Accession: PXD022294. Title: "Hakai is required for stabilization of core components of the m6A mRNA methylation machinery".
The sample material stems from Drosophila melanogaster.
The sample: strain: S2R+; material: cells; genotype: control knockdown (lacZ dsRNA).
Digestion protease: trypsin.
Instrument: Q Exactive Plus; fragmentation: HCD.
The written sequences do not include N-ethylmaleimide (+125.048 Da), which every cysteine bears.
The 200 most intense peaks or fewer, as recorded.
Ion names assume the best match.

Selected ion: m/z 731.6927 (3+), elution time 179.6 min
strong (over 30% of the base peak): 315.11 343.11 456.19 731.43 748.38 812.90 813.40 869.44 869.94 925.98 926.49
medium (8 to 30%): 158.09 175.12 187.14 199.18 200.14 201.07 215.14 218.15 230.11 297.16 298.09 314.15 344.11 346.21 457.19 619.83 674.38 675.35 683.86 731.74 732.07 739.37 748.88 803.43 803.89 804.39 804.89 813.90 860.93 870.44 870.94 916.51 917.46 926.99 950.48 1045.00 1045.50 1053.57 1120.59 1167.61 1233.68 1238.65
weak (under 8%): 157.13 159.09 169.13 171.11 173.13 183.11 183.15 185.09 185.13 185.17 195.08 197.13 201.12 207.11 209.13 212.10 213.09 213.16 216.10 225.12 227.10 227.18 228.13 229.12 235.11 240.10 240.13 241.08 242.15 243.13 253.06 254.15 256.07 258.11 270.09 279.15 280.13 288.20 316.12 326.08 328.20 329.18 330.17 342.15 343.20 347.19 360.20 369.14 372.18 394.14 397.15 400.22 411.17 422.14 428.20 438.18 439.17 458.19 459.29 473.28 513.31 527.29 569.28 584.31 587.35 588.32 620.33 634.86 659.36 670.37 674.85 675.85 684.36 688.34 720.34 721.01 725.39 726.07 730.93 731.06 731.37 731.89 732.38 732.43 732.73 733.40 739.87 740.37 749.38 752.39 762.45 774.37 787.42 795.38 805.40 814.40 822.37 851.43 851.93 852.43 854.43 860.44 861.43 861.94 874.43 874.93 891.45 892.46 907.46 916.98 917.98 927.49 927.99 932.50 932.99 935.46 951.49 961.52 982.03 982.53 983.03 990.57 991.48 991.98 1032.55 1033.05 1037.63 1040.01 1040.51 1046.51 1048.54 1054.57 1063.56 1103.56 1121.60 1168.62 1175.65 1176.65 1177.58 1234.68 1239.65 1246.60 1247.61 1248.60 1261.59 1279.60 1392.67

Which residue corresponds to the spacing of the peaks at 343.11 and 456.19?
The peaks are 113.08 apart, matching leucine or isoleucine (L/I) with residue mass 113.08.

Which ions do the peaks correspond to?
y(2) = 218.15; y(3) = 346.21; y(4) = 459.29; y(5) = 587.35; y(6) = 674.38; y(7) = 803.43; y(8) = 916.51; y(9) = 1053.57; y(9) 2+ = 527.29; y(10) = 1167.61; y(10) 2+ = 584.31; y(11) = 1238.65; y(11) 2+ = 619.83; y(12) 2+ = 683.86; y(13) 2+ = 748.38; y(14) 2+ = 812.90; y(15) 2+ = 869.44; y(16) 2+ = 925.98; y(17) 2+ = 1040.01; b(2) = 343.11; b(3) = 456.19; b(4) = 569.28; y(2)-H2O = 200.14; y(2)-NH3 = 201.12; y(3)-H2O = 328.20; y(3)-NH3 = 329.18; y(12)-H2O 2+ = 674.85; y(12)-NH3 2+ = 675.35; y(13)-H2O 2+ = 739.37; y(14)-H2O 2+ = 803.89; y(15)-H2O 2+ = 860.44; y(15)-NH3 2+ = 860.93; y(16)-H2O 2+ = 916.98; y(16)-NH3 2+ = 917.46; b(2)-NH3 = 326.08; b(3)-H2O = 438.18; b(3)-NH3 = 439.17; a(2) = 315.11; a(3) = 428.20; int LL-CO = 199.18; int LE-CO = 215.14; int SQ = 216.10; int LE-H2O = 225.12; int LL = 227.18; int EQ-CO = 230.11; int EQ-H2O = 240.10; int QL = 242.15; int LE = 243.13; int EQ = 258.11; int CL-CO = 314.15; int LES = 330.17; int CL = 342.15; int LEE = 372.18; int EEQA = 458.19; a(2) 13C = 316.12; b(2) 13C = 344.11; b(3) 13C = 457.19; y(11) 2+ 13C = 620.33; y(12)-NH3 2+ 13C = 675.85; y(12) 2+ 13C = 684.36; y(13)-H2O 2+ 13C = 739.87; y(13)-H2O 2+ 13C2 = 740.37; y(13) 2+ 13C = 748.88; y(13) 2+ 13C2 = 749.38; y(14)-H2O 2+ 13C = 804.39; y(14)-H2O 2+ 13C2 = 804.89; y(14)-H2O 2+ 13C3 = 805.40; y(14) 2+ 13C = 813.40; y(14) 2+ 13C2 = 813.90; y(14) 2+ 13C3 = 814.40; y(15)-NH3 2+ 13C = 861.43; y(15)-NH3 2+ 13C2 = 861.94; y(15) 2+ 13C = 869.94; y(15) 2+ 13C2 = 870.44; y(15) 2+ 13C3 = 870.94; y(16) 2+ 13C = 926.49; y(16) 2+ 13C2 = 926.99; y(16) 2+ 13C3 = 927.49; y(17) 2+ 13C = 1040.51; y(9) 13C = 1054.57; y(10) 13C = 1168.62; y(11) 13C = 1239.65

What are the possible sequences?
NCLLEEQANHLESQLQAK (0.99)

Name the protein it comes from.
SD05887p (Golgin245, Q8T8Q5), residues 888 to 905.

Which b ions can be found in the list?
b2, b3 and b4.

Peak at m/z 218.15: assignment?
That's y(2) at m/z 218.15, in other words the last 2 residues (AK), charge 1+.

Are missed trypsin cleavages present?
Missed sites: 0.